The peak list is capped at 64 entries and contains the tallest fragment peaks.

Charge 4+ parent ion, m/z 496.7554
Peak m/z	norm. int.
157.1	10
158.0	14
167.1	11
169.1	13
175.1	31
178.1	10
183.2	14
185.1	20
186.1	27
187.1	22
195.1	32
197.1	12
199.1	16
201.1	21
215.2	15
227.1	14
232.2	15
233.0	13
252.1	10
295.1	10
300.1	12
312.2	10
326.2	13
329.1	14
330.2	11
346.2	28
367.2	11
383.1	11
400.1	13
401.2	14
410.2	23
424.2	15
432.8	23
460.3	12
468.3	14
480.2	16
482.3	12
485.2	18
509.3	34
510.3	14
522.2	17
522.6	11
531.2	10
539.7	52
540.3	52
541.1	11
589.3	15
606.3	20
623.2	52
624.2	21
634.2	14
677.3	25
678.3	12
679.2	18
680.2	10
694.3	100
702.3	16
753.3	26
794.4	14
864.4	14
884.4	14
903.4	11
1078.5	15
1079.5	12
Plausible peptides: {"GHGKDALGQVDIVANYNGR": 0.99}
Calculated monoisotopic mass: 1982.9922 Da; Precursor error: +0.1 ppm; Intensity explained: 50%; Backbone bonds with an ion: 12 of 18; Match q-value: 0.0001; Taxon: Escherichia coli; Observed mass: 1982.992 Da; Stretches of unproven order: G1-H2, K4-L7, G8-Q9, I12-V13
Peak labels:
mz,ion
694.3,y6
623.2,y5
539.7,b11++
509.3,y4
195.1,b2
175.1,y1
346.2,y3
677.3,y6-NH3
432.8,b9++
624.2,y5 iso1
606.3,y5-NH3
679.2,b7
1078.5,b11
232.2,y2
510.3,y4 iso1
158.0,y1-NH3
864.4,b9
329.1,y3-NH3
678.3,y6-NH3 iso1
482.3,b10++
1079.5,b11 iso1
167.1,a2
312.2,y5++
252.1,b3
157.1,y1-H2O
680.2,b7 iso1

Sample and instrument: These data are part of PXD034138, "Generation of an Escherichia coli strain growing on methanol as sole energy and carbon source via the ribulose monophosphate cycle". The analysed material came from Escherichia coli. Experimental condition: material: cells. The digestion used trypsin. What were the spectra measured on? Orbitrap Fusion Lumos. Expect fragment mass errors of up to 0.5 m/z.